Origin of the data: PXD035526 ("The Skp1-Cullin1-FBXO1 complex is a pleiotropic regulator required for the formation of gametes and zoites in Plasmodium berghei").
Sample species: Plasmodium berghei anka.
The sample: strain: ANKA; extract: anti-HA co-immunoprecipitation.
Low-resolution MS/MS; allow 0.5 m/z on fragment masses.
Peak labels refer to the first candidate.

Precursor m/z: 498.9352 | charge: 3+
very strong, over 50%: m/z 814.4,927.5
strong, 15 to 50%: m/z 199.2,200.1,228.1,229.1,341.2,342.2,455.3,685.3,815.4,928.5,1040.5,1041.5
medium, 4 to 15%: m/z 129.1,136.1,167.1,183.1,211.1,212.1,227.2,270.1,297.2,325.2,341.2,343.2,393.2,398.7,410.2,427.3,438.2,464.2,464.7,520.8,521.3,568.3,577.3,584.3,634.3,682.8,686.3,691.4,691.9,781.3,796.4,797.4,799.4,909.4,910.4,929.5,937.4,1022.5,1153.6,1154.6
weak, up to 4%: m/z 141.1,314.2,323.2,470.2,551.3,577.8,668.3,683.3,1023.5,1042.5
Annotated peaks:
y4^2: 229.1
y7^2: 464.2
y8^2: 520.8
y9^2: 577.8
y11^2: 691.4
b2: 227.2
b3: 341.2
b9^2: 568.3
y1-H2O: 129.1
y6-NH3: 796.4
y7-NH3: 909.4
b3-H2O: 323.2
b4-H2O: 438.2
b5-H2O: 551.3
a2: 199.2
b6^2 or y3-H2O: 342.2
y6-NH3 13C: 797.4
y7-NH3 13C: 910.4
ID: LINDILLY[Phospho]PVNK [0.95]
PTMs: phosphorylation on Y8
Molecular formula: C67H112N15O21P
Calculated mass: 1493.7895 Da
Matched intensity: 27%
Observed mass: 1493.784 Da
Order taken from the database: L6-Y8, V10-K12